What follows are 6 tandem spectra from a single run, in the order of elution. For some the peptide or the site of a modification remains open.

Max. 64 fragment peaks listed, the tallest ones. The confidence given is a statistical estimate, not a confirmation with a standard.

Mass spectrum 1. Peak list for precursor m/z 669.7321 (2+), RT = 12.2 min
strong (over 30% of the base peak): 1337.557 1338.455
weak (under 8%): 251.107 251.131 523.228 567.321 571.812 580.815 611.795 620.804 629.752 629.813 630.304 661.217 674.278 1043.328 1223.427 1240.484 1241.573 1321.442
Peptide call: DYEY[Phospho]NRY[Phospho]R - 40%; else DY[Phospho]EY[Phospho]NRYR - 10%; else DY[Phospho]EYNRY[Phospho]R - 5%; else none of these - 45%
The fragments leave the site open.
Fragment matches under the best match: 251.107 a2, 661.217 prec-17^2+, 1043.328 y6-17, 1223.427 y7, 1338.455 prec

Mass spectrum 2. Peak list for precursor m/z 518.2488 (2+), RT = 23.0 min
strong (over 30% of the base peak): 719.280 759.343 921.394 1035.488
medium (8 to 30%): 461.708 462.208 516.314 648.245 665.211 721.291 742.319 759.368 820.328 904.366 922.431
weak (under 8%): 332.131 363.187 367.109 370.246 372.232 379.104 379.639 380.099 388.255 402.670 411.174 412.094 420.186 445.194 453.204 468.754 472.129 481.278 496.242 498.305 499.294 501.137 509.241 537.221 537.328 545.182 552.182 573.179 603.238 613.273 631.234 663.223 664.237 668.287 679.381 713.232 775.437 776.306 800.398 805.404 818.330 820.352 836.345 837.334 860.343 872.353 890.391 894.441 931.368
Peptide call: LYY[Phospho]QQLK - 99%
Monoisotopic mass: 1034.4838 Da; Share of listed intensity explained: 34%
Fragment matches: 370.246 y3-18, 388.255 y3, 461.708 y6^2+, 498.305 y4-18, 499.294 y4-17, 509.241 prec-18^2+, 516.314 y4, 648.245 b4, 663.223 YY[Phospho]QQ internal, 742.319 y5-17, 759.343 y5, 776.306 b5, 872.353 b6-17, 1035.488 prec

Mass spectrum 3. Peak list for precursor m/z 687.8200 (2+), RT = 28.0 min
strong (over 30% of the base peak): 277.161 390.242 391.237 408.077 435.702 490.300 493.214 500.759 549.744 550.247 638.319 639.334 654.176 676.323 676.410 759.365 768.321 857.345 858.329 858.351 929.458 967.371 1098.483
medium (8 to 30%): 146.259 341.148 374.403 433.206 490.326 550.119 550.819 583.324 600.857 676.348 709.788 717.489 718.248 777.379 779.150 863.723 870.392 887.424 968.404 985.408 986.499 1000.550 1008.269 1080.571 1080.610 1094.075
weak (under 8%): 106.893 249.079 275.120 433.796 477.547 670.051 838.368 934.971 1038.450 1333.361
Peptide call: LYLQT[Phospho]PTSSER - 90%
Monoisotopic mass: 1373.6228 Da; Share of listed intensity explained: 36%
Fragment matches: 390.242 b3, 500.759 y9-98^2+, 549.744 y9^2+, 550.247 y9^2+ 13C, 676.323 y6, 759.365 y7-98, 857.345 y7, 858.351 y7 13C, 887.424 y8-98, 967.371 y8-18, 985.408 y8, 1098.483 y9

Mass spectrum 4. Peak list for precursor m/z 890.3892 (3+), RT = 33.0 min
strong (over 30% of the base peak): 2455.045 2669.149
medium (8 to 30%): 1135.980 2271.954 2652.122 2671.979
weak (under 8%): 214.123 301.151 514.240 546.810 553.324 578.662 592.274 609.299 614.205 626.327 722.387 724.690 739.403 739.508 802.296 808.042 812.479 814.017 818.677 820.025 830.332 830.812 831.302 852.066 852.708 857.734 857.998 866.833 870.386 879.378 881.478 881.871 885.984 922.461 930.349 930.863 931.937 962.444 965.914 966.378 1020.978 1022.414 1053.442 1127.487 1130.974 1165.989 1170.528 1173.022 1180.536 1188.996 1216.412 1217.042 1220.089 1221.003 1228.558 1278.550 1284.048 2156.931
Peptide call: NVNANLLAEAGTSQDGGDAGTS[Phospho]HDFK - 45%; else NVNANLLAEAGTSQDGGDAGT[Phospho]SHDFK - 20%; else NVNANLLAEAGTS[Phospho]QDGGDAGTSHDFK - 15%; else NVNANLLAEAGT[Phospho]SQDGGDAGTSHDFK - 5%
The fragments leave the site open.
Fragment matches under the best match: 214.123 b2, 609.299 b6-17, 626.327 b6, 722.387 b7-17, 739.403 b7, 830.332 y16^2+, 857.734 prec-98^3+, 922.461 b9-17, 930.349 y18^2+, 1022.414 y20^2+, 1127.487 y22-17^2+, 1130.974 b23^2+, 1135.980 y22^2+, 2156.931 y21, 2669.149 prec

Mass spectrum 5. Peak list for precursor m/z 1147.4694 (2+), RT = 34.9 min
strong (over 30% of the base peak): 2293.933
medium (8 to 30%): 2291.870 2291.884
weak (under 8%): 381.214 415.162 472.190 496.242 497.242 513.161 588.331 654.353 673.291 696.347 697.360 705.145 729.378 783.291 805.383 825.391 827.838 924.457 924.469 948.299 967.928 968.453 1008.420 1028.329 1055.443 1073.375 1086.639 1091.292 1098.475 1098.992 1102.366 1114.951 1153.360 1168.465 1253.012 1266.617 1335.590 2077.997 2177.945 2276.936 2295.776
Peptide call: GQESSS[Phospho]DQEQVDVESIDFSK - 35%; else GQESS[Phospho]SDQEQVDVESIDFSK - 30%; else GQES[Phospho]SSDQEQVDVESIDFSK - 25%
The fragments leave the site open.
Fragment matches under the best match: 381.214 y3, 496.242 y4, 696.347 y6, 825.391 y7, 924.469 y8, 1028.329 b9, 1098.475 prec-98^2+, 1266.617 y11, 2293.933 prec

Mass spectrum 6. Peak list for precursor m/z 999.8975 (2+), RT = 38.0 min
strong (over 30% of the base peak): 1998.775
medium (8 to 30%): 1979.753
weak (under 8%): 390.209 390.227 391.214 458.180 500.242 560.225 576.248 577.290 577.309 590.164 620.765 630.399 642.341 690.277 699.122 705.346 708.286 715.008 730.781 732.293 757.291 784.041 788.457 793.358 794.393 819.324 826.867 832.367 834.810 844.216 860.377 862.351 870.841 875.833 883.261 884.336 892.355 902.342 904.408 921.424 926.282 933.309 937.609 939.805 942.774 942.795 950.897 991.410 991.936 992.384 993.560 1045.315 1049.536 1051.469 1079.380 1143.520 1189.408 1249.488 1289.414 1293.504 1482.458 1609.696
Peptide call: TNMQTMY[Phospho]EQSEWGWK - 70%; else TNMQTMYEQS[Phospho]EWGWK - 20%
The fragments leave the site open.
Fragment matches under the best match: 390.209 y3, 576.248 b5, 705.346 y5, 892.355 y13^2+, 950.897 prec-98^2+, 1189.408 b9-18, 1998.775 prec

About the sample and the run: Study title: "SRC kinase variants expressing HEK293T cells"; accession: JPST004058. The analysed material came from Homo sapiens. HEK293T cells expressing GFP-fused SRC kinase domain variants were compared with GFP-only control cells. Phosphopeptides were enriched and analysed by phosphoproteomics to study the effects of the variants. Conditions of this sample: strain: HEK293T; material: cell lysate; extract: TiO2 phosphopeptide enrichment. Proteolytic enzyme: trypsin.